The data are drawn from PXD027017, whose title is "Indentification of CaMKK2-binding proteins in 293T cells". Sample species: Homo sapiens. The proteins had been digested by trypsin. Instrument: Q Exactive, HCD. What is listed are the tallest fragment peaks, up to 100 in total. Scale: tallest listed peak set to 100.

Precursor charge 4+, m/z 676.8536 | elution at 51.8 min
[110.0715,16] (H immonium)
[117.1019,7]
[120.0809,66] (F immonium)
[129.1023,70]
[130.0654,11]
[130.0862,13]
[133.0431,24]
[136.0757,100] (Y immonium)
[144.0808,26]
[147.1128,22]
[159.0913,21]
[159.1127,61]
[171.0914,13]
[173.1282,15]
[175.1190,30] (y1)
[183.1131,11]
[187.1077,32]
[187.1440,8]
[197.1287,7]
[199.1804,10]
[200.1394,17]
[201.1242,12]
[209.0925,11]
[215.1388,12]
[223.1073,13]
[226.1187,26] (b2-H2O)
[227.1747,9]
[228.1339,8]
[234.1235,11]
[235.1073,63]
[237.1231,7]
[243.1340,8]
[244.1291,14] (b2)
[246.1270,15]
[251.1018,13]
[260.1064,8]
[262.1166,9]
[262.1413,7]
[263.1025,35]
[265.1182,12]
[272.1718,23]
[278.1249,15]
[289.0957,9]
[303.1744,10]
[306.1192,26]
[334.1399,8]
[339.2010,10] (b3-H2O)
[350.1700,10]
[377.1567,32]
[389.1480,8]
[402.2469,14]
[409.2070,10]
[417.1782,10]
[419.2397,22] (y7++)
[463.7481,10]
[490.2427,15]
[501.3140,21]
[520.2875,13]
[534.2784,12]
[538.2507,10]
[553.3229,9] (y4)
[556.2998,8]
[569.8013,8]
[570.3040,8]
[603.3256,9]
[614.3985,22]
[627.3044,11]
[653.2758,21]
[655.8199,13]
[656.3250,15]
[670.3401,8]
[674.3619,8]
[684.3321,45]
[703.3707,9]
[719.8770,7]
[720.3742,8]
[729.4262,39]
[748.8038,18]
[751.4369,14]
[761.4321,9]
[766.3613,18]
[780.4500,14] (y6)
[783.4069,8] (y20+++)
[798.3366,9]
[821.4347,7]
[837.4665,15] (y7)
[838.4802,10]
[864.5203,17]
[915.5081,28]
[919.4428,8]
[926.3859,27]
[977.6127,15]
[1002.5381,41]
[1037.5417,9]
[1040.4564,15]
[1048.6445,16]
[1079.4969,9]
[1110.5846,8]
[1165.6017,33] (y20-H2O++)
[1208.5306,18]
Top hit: DKLEYFEERPFAAASIGQVH(cam)LAR
Probability correct: 35%
Other possibilities: none
Measured neutral mass: 2703.385 Da